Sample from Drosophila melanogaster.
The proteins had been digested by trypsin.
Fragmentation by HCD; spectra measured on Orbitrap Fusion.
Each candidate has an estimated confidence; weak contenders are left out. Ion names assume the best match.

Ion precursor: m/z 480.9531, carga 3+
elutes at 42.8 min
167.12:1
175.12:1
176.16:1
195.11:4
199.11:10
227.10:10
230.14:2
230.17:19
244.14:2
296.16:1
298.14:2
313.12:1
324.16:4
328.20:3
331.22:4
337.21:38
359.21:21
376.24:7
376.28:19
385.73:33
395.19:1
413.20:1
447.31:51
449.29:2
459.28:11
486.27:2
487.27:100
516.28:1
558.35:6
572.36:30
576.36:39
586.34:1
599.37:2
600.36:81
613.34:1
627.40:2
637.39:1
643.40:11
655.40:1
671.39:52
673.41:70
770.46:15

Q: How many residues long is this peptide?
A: The peptide is 9 residues long.

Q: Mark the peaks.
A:
y(1) +K(tmt): 376.28
y(2) +A: 447.31
y(3) +E: 576.36
y(4) +P: 673.41
y(4)²⁺: 337.21
y(5) +P: 770.46
y(5)²⁺: 385.73
b(1) +(tmt)-E: 359.21
b(2) +Q: 487.27
b(3) +L: 600.36
b(4) +A: 671.39
y(3)-H2O: 558.35
y(4)-H2O: 655.40
y(4)-H2O²⁺: 328.20
a(1): 331.22
a(2): 459.28
a(3): 572.36
a(4): 643.40
int(PP-CO): 167.12
int(PP): 195.11
int(PE-CO): 199.11
int(PE): 227.10
int(PEA): 298.14
int(PPE): 324.16
int(APPE): 395.19
cleaved tag: 230.17

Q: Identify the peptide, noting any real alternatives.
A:
#1 (tmt)-EQLAPPEAK(tmt) (very strong)

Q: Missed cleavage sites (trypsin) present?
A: No missed cleavages.

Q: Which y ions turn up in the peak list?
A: y1, y2, y3, y4 and y5.